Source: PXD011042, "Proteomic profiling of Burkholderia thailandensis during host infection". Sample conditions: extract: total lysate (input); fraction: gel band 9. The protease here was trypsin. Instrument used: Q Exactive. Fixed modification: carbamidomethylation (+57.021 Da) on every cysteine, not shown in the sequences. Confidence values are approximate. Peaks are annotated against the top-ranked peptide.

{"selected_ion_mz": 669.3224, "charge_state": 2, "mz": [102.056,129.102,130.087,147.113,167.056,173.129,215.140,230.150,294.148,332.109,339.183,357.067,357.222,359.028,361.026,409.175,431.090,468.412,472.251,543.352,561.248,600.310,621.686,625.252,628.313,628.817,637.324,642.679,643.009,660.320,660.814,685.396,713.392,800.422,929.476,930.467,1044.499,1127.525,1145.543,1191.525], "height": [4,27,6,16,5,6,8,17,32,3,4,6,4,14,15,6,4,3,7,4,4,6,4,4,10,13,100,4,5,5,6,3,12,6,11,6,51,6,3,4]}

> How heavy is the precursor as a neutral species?
1336.630 Da; that is (m/z − 1.00728) times 2.

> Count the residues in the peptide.
Number of residues: 11.

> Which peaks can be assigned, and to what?
102.056 → Imm-E
129.102 → y1-H2O
130.087 → y1-NH3
147.113 → y1
173.129 → a2
230.150 → y2-CH4SO
294.148 → y2
332.109 → internal-SED
357.222 → b3
409.175 → y3
472.251 → b4
561.248 → y5-CH4SO
600.310 → b5
625.252 → y5
637.324 → precursor-CH4SO²⁺
660.320 → precursor-H2O²⁺
660.814 → precursor-NH3²⁺
685.396 → a6
713.392 → b6
800.422 → b7
929.476 → b8
1044.499 → b9
1127.525 → b10-CH4SO
1191.525 → b10

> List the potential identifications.
SLRDQISEDM(ox)K
Est. probability: 99%

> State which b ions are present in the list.
b3, b4, b5, b6, b7, b8, b9 and b10.

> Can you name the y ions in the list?
y1, y2, y3 and y5.